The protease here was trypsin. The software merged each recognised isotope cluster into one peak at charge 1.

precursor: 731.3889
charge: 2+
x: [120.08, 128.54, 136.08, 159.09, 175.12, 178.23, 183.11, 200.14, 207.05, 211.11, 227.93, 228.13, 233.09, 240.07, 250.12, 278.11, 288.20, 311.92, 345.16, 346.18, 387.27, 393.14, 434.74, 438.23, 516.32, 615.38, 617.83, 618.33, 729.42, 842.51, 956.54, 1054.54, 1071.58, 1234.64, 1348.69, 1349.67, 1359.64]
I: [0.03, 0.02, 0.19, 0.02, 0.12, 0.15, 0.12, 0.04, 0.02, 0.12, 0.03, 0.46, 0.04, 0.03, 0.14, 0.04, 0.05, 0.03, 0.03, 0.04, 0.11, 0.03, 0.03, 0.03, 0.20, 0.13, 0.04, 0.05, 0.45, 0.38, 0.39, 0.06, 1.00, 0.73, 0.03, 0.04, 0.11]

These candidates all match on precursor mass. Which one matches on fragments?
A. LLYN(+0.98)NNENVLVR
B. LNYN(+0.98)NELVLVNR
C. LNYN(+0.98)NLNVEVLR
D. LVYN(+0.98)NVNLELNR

C, peptide LNYN(+0.98)NLNVEVLR. The b and y ions that match come to 4 for A, 8 for B, 13 for C and 2 for D.

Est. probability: 95%
Annotated peaks:
- Imm-Y, 136.08
- y1, 175.12
- a2, 200.14
- b2-NH3, 211.11
- b2, 228.13
- internal NY-CO, 250.12
- internal NY, 278.11
- y2, 288.20
- y3, 387.27
- internal NYN(+0.98), 393.14
- y4, 516.32
- y5, 615.38
- y10^2+, 617.83
- y6, 729.42
- y7, 842.51
- y8, 956.54
- y9-NH3, 1054.54
- y9, 1071.58
- y10, 1234.64
- y11, 1348.69